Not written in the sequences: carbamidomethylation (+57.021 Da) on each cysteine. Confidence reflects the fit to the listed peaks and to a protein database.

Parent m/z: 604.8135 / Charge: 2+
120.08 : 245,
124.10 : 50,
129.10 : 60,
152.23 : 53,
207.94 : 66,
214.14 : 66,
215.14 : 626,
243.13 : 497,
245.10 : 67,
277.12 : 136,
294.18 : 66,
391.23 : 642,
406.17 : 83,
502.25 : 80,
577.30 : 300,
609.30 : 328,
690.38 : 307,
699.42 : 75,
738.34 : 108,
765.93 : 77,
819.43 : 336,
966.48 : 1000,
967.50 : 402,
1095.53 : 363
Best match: IEFELGEPFK (prob. 99%)
Modified residues: none
Elemental formula: C58H85N11O17
Calculated monoisotopic mass: 1207.6125 Da
Precursor error: -0.0 ppm
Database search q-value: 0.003
What each peak is: imm(F) (120.08), y1-H2O (129.10), a2 (215.14), b2 (243.13), int EF (277.12), y2 (294.18), y3 (391.23), y5 (577.30), y6 (690.38), y7 (819.43), y8 (966.48), y9 (1095.53)

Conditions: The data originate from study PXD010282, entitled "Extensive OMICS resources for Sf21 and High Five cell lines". Species listed for the study: Spodoptera frugiperda and Trichoplusia ni. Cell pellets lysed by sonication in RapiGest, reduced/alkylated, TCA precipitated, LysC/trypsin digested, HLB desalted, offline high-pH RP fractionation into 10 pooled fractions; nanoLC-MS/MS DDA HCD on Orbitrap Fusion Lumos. Sample conditions: strain: High Five; material: cells; extract: tryptic peptides, high pH reversed-phase prefractionated; method: MaxQuant Andromeda peak list, HCD FTMS. Protease for the digest: trypsin. Peaks come from MaxQuant's processed lists, in which most multiply charged fragments are given as 1+.